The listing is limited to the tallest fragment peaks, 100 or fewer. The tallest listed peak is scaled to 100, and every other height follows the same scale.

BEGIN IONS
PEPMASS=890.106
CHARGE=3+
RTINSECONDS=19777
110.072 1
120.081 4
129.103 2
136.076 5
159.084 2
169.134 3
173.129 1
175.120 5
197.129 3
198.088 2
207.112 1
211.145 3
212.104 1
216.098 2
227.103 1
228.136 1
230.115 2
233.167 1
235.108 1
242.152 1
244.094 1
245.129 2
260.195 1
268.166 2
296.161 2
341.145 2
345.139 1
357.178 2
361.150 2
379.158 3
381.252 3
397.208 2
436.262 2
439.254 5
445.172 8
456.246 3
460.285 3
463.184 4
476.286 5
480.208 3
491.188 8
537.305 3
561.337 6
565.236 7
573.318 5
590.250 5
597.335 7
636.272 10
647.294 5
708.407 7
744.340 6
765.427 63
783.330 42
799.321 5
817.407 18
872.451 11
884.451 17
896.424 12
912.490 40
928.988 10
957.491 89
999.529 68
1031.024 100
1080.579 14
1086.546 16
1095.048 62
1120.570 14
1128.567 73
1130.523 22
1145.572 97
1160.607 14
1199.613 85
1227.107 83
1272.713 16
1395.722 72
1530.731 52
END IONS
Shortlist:
1. QSYTQFGGLRPFGVSFLFAGW[Dioxidation]DR, 0.85
Calculated mass: 2667.2870 Da | Matched intensity: 53% | Bonds covered: 13 of 22 | Protein match: Proteasome subunit alpha type (BN1205_092100, B9PNI2) | Location: 119-141 | Organism: Toxoplasma gondii | Order taken from the database: Q1-S2, G8-R10, P11-V14, S15-F16, G20-D22
Peak identities:
| m/z | ion |
|---|---|
| 120.081 | imm F |
| 136.076 | imm Y |
| 175.120 | y1 |
| 198.088 | b2-H2O |
| 207.112 | int(SF-CO) |
| 212.104 | int(TQ-H2O) |
| 216.098 | b2 |
| 228.136 | int(GGL) |
| 230.115 | int(TQ) |
| 235.108 | int(SF) |
| 245.129 | int(PF) |
| 361.150 | b3-H2O |
| 379.158 | b3 |
| 463.184 | b4-NH3 |
| 480.208 | b4 |
| 491.188 | y3-NH3 |
| 565.236 | y4 |
| 590.250 | b5-H2O |
| 636.272 | y5 |
| 783.330 | y6 |
| 896.424 | y7 |
| 928.988 | y16(2+) |
| 957.491 | y17(2+) |
| 1031.024 | y18(2+) |
| 1086.546 | y19-NH3(2+) |
| 1095.048 | y19(2+) |
| 1120.570 | b10-H2O |
| 1130.523 | y9 |
| 1145.572 | y20(2+) |
| 1227.107 | y21(2+) |
| 1530.731 | y13 |

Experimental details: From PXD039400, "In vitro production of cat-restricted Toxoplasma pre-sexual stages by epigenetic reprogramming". The study covers Homo sapiens and Toxoplasma gondii RH. Recorded for this sample: strain: RH AP2XII-1 mAID / AP2XI-2 mAID; material: infected human foreskin fibroblast cells; genotype: AP2XII-1 and AP2XI-2 conditional double knockdown (auxin-inducible degron); treatment: indole-3-acetic acid (AP2 depletion); time: 48 h; medium: DMEM with 10% fetal bovine serum. The protease here was trypsin. Run on Q Exactive HF.